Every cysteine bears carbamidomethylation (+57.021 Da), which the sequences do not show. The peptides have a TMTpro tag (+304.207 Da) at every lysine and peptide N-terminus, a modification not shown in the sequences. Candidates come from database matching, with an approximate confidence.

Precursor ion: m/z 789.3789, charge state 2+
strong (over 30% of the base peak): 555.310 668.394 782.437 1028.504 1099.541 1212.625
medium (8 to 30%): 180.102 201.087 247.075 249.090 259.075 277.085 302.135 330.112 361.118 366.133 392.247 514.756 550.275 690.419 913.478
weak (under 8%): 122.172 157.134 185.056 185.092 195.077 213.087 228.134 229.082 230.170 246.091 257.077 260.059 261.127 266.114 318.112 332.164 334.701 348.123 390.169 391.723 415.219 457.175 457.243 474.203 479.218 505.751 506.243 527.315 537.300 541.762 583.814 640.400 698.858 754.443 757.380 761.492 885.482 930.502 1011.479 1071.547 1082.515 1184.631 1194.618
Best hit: SYLNMDAIM[Oxidation]EA - 99%
PTMs: oxidation on M9
Elemental formula: C61[13C]7H109N13[15N]2O23S2
Mass error: -0.3 ppm
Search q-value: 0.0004
Protein match: Propionyl-CoA carboxylase alpha chain, mitochondrial (Pcca, Q91ZA3)
Location: 116-126
Order not shown by the fragments: M9-A11
Assignments: [(1099.541, "b7"), (1028.504, "b6"), (782.437, "b4"), (668.394, "b3"), (555.310, "b2"), (1212.625, "b8"), (277.085, "int. M[Oxidation]E"), (366.133, "y3"), (201.087, "y2-H2O"), (913.478, "b5"), (249.090, "int. M[Oxidation]E-CO"), (392.247, "b1"), (259.075, "int. M[Oxidation]E-H2O"), (302.135, "y3-CH4SO"), (361.118, "int. NMD"), (247.075, "int. MD"), (1071.547, "a7"), (1184.631, "a8"), (261.127, "int. IM[Oxidation]"), (1082.515, "b7-NH3"), (757.380, "prec-CH4SO^2"), (246.091, "int. NM"), (1011.479, "b6-NH3"), (348.123, "y3-H2O"), (640.400, "a3"), (318.112, "int. MDA"), (527.315, "a2"), (754.443, "a4"), (390.169, "int. IM[Oxidation]E"), (885.482, "a5"), (537.300, "b2-H2O"), (332.164, "int. AIM[Oxidation]"), (474.203, "int. LNMD"), (1194.618, "b8-H2O"), (228.134, "int. LN"), (479.218, "y4"), (415.219, "y4-CH4SO")]

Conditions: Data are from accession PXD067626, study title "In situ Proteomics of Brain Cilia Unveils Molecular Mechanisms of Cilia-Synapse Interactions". The sample was taken from Mus musculus. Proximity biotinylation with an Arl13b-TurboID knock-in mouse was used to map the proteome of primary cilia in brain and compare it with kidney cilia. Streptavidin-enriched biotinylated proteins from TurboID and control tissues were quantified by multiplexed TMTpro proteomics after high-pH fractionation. Experimental condition: extract: streptavidin-enriched biotinylated proteins; fraction: fraction 5. Enzymatic digestion was performed using trypsin. Fragmentation by HCD.